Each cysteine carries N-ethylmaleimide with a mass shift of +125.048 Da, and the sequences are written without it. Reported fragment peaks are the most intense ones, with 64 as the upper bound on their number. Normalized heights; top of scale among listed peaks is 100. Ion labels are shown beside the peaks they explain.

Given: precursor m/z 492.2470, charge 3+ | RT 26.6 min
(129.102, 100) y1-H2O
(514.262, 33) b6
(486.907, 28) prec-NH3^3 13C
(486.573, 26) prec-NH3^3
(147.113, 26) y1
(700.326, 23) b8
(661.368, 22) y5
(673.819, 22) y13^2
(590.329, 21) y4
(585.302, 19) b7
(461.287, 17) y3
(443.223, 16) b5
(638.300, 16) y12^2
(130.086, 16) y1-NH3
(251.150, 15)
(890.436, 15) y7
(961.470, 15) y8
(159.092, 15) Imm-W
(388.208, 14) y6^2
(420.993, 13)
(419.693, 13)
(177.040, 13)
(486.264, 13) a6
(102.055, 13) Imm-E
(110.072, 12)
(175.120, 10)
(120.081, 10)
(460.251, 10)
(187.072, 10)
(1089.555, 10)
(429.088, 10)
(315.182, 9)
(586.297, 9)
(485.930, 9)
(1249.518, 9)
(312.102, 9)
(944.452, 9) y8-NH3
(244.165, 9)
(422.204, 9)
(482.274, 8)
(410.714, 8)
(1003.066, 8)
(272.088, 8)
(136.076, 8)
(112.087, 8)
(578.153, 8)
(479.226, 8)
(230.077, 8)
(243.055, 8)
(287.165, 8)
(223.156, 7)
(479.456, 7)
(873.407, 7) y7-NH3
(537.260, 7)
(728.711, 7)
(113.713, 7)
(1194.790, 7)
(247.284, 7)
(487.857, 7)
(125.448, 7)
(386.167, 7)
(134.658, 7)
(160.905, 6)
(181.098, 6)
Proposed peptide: KAGEGAADNAEWKK
Est. probability: 99%
Elemental formula: C63H99N19O22 | Cleavages seen: 10 of 13 | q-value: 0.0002

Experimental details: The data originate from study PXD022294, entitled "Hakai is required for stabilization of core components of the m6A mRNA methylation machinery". The sample was obtained from Drosophila melanogaster. The peptides result from digestion with trypsin. Peptides were fragmented with HCD and the spectra were recorded on Q Exactive Plus.